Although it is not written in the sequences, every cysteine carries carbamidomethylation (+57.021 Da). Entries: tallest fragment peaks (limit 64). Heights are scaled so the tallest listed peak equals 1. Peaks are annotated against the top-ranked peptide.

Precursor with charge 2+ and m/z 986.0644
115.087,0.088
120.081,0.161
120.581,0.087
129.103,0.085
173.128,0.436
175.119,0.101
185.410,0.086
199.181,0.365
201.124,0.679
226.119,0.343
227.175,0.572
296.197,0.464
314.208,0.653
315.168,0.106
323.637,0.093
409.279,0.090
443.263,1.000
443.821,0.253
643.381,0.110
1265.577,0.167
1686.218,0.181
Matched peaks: 120.081 immonium F, 129.103 y1-18, 199.181 a2, 201.124 y2-17, 226.119 internal PQ, 227.175 b2, 296.197 b3-18, 314.208 b3, 409.279 b4-18, 443.263 y4, 643.381 y6
Interpretation: LLSLINDFADLLSLPQAK
Match confidence: 0.60

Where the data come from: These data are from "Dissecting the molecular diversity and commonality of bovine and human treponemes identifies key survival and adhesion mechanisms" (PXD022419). Sample conditions: material: cell pellet. Protein cleavage by trypsin. Measurements were performed with Q Exactive as the instrument.